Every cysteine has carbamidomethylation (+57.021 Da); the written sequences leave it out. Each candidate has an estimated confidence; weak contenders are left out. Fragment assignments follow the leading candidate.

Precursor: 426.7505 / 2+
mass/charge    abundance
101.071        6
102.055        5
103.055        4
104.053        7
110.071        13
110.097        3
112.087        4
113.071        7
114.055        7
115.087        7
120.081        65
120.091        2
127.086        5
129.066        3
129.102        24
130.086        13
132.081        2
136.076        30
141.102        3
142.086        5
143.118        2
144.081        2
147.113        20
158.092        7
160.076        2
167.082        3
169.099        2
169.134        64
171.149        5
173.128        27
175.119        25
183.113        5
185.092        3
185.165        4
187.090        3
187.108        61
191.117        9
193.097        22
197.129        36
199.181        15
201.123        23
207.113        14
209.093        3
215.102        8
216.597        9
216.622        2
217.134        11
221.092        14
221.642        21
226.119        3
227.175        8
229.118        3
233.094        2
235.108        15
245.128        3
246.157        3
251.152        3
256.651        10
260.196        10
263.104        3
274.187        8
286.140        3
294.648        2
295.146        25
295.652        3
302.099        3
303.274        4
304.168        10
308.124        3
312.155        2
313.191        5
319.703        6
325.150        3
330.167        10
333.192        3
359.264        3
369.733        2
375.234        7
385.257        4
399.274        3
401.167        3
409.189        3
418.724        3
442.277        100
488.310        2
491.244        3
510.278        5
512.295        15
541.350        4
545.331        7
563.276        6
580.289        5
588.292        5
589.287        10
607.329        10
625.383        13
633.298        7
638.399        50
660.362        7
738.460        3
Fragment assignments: 175.119 (y1) | 246.157 (y2) | 442.277 (y4) | 221.642 (y4++) | 541.350 (y5) | 638.399 (y6) | 319.703 (y6++) | 215.102 (b2) | 312.155 (b3) | 158.092 (y1-NH3) | 187.108 (a2) | 112.087 (immonium R-NH3)
Suggested sequence: DVPVPVAR
Certainty: 95%
Could also be: -
Modifications: none
Theoretical neutral mass: 851.4865 Da
Explained intensity: 27%
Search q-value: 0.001
Taxon: Homo sapiens
Precursor neutral mass: 851.486 Da
Residues the ladder does not order: D1-V2, P5-V6

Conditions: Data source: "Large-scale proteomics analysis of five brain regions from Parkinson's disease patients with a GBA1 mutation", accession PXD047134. Organism(s): Homo sapiens. The sample: material: brain tissue; clinical group: control. Peptides were produced with trypsin as the protease. Fragmentation: HCD; instrument: Q Exactive HF.